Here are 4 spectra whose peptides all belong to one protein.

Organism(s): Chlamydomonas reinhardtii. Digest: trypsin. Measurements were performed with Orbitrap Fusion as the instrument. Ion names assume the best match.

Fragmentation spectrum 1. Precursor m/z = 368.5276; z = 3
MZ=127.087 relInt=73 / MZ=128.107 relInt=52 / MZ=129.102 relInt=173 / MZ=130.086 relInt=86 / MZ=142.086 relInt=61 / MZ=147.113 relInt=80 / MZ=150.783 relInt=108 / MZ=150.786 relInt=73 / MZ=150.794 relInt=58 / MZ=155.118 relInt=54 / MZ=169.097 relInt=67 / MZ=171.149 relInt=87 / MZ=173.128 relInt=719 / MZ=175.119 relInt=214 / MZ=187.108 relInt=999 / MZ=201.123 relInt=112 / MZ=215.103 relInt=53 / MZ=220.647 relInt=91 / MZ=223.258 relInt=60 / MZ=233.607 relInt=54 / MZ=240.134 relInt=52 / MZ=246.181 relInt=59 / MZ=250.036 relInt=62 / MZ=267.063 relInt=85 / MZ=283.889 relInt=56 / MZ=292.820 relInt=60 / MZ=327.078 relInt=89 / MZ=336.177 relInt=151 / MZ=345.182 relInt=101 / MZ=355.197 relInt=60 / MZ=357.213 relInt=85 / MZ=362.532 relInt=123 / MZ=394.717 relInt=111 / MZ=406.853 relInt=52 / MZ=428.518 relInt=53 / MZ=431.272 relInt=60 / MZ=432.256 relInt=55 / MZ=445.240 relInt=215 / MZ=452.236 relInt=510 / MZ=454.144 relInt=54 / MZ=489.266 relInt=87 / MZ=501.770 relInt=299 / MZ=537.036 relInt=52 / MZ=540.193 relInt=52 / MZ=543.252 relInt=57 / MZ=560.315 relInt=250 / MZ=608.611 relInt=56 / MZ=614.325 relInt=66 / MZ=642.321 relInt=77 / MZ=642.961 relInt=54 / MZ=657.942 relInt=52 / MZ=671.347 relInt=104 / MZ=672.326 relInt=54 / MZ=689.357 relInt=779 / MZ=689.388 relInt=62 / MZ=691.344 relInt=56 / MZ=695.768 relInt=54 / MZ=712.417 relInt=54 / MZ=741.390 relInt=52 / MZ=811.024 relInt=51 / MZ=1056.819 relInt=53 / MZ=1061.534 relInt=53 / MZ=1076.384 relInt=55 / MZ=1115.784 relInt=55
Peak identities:
175.12: y1
431.27: y3
560.32: y4
689.36: y5
345.18: y5++
394.72: y6++
445.24: y7++
215.10: b2
671.35: y5-H2O
672.33: y5-NH3
336.18: y5-H2O++
187.11: a2
Sequences that fit:
* DVTVEEQKR	0.99

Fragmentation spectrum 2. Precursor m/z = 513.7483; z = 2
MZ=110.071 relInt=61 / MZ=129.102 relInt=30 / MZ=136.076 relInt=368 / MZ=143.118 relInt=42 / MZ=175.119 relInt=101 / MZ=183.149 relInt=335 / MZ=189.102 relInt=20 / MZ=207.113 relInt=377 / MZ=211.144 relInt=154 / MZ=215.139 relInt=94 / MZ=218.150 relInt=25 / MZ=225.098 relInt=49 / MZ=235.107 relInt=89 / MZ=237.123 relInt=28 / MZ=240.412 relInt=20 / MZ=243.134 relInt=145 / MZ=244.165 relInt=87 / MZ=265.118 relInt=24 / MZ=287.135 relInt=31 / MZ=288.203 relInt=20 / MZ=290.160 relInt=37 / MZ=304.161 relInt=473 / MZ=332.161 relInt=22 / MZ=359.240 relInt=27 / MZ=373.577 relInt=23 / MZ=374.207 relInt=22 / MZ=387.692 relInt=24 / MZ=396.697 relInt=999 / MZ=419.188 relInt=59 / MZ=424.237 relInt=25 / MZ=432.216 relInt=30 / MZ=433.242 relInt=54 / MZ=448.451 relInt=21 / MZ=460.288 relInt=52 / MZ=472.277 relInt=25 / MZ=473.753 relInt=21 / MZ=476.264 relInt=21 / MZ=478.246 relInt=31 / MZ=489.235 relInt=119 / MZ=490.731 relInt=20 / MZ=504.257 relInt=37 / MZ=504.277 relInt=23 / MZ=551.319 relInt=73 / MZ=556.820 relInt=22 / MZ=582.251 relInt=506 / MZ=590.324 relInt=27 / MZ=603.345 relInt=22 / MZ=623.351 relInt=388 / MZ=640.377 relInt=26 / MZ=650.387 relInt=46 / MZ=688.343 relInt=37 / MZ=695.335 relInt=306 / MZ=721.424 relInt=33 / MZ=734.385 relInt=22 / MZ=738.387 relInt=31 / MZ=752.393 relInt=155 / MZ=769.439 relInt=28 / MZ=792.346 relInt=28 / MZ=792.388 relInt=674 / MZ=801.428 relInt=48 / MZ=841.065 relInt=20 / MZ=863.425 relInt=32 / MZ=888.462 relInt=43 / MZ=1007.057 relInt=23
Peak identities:
175.12: y1
304.16: y2
419.19: y3
582.25: y4
695.34: y5
792.39: y6
396.70: y6++
863.43: y7
432.22: y7++
235.11: b2
332.16: b3
287.14: y2-NH3
387.69: y6-H2O++
207.11: a2
183.15: int PL-CO
211.14: int PL
374.21: int PLY
489.24: int PLYD
136.08: imm(Y)
Sequences that fit:
* YAPLYDER	0.99

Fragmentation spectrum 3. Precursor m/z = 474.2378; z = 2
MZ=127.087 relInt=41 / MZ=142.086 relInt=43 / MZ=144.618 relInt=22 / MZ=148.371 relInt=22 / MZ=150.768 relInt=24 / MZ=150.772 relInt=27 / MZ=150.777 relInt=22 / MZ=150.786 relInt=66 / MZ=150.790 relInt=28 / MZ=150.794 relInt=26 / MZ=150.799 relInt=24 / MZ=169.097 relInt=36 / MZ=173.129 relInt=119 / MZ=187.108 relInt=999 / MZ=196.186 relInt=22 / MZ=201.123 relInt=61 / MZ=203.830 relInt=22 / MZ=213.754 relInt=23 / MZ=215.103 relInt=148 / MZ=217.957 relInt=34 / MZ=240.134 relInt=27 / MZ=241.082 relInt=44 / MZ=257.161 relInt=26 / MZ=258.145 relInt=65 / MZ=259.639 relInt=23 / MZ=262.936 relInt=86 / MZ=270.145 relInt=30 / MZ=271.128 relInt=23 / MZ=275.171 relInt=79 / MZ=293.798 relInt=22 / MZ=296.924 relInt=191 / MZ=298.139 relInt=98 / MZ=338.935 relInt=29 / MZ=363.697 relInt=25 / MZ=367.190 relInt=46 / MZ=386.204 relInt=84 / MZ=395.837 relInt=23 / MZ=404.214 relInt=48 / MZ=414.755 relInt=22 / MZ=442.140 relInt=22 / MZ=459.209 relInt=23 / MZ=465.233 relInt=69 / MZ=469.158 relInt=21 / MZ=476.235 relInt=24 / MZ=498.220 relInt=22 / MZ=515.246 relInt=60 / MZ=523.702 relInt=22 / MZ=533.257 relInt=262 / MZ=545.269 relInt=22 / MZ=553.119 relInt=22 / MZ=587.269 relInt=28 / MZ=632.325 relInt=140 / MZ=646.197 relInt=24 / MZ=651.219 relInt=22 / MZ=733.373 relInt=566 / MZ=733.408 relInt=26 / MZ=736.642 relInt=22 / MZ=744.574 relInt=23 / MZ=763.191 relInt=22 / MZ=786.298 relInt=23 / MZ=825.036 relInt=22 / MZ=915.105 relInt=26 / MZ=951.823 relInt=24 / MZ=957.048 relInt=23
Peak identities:
275.17: y2
404.21: y3
533.26: y4
632.33: y5
733.37: y6
367.19: y6++
215.10: b2
257.16: y2-H2O
258.15: y2-NH3
386.20: y3-H2O
515.25: y4-H2O
298.14: b3-H2O
187.11: a2
465.23: precursor-H2O++
173.13: int VT-CO
201.12: int VT
459.21: int TVEE
Sequences that fit:
* DVTVEEQK	0.99

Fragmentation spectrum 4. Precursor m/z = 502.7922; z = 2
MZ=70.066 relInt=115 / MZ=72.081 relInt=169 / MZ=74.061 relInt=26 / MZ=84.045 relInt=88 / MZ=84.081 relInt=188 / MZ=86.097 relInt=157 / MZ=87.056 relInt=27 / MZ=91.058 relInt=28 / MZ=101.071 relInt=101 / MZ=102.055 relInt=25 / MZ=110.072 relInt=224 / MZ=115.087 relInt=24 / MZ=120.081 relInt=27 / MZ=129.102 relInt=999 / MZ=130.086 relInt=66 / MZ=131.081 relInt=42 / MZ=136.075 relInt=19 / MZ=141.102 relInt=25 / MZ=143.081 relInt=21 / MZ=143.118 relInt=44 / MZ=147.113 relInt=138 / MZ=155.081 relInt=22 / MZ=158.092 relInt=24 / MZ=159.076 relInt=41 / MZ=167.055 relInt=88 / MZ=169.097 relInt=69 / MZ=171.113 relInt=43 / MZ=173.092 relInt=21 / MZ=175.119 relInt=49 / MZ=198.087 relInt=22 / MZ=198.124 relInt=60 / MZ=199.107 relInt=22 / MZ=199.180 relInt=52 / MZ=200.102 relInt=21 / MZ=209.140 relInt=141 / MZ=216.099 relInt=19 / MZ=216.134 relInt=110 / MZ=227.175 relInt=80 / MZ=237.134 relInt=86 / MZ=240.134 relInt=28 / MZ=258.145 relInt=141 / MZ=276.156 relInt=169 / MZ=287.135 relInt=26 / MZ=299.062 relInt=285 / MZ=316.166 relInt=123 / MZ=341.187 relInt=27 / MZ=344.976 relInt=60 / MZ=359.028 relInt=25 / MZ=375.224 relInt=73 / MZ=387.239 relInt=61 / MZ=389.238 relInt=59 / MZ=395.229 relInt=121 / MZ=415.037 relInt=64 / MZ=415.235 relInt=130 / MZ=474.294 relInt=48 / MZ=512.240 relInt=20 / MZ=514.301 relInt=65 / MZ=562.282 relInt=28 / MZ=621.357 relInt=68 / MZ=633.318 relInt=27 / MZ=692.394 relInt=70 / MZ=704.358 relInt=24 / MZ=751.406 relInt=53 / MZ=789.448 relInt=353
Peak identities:
147.11: y1
276.16: y2
375.22: y3
474.29: y4
621.36: y5
692.39: y6
789.45: y7
395.23: y7++
216.13: b2
129.10: y1-H2O
130.09: y1-NH3
258.15: y2-H2O
198.12: b2-H2O
199.11: b2-NH3
316.17: int PAF
415.24: int PAFV
514.30: int PAFVV
70.07: imm(P)
72.08: imm(V)
84.05: imm(E-H2O)
84.08: imm(K-NH3)
102.06: imm(E)
120.08: imm(F)
Sequences that fit:
* SKPAFVVEK	0.99

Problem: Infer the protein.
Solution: Chloroplast nucleosome assembly protein-like (cnapl, A2BCY1).

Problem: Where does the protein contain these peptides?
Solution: YAPLYDER (121-128), DVTVEEQK (245-252), DVTVEEQKR (245-253), SKPAFVVEK (263-271).

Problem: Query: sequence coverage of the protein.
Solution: The covered part amounts to 26 of 350 residues (7%).